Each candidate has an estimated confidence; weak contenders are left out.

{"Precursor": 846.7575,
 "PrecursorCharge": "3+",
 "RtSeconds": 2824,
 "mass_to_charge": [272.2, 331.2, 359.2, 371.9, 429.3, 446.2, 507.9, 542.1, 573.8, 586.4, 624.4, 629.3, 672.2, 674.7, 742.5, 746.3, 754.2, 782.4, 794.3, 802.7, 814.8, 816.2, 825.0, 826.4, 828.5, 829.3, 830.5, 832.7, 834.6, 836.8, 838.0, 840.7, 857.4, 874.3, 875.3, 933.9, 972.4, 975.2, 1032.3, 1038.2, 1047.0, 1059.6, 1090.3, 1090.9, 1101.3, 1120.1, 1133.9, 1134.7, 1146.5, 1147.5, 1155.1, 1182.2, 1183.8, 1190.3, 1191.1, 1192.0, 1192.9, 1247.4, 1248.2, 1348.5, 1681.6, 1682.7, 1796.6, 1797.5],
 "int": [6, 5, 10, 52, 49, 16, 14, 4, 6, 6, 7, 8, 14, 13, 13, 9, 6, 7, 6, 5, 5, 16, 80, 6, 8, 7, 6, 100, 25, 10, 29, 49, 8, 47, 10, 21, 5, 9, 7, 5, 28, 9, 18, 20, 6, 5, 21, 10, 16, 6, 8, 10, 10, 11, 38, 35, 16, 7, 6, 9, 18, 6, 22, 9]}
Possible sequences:
1. [TMT6plex]-ESPESDTGSATTSSDDIK[TMT6plex]PR (99%)
Modifications: a TMT 6/10/11-plex tag on the N-terminus and a TMT 6/10/11-plex tag on K18
Elemental formula: C98[13C]8H174N26[15N]2O43
Monoisotopic mass: 2537.2499 Da
Precursor error: +0.3 ppm
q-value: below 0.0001
Precursor neutral mass: 2537.251 Da
Annotated peaks: y3 (629.3), y4 (742.5), y4++ (371.9), y5 (857.4), y5++ (429.3), y6 (972.4), y7 (1059.6), y8 (1146.5), y8++ (573.8), y9++ (624.4), y10 (1348.5), y10++ (674.7), y13++ (782.4), y14++ (832.7), y16++ (933.9), y18++ (1047.0), y19++ (1090.9), b1 (359.2), b2 (446.2), b4 (672.2), b6 (874.3), b7 (975.2), b8 (1032.3), b10 (1190.3), b15 (1681.6), b16 (1796.6), b18++ (1133.9), b9-H2O (1101.3), a1 (331.2), prec-H2O+++ (840.7), b6 isotope (875.3), y8 isotope (1147.5), b15 isotope (1682.7), b16 isotope (1797.5)

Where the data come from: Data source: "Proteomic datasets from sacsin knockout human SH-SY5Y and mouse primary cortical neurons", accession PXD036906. Organism of origin: Mus musculus. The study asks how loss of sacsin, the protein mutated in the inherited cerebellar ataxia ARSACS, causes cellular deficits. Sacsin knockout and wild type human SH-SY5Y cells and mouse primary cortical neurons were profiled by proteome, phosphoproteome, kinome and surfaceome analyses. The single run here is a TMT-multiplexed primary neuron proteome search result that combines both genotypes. Peptides were generated by digestion with trypsin. Fragmentation: CID. The fragment scans are low resolution (about ±0.5 m/z).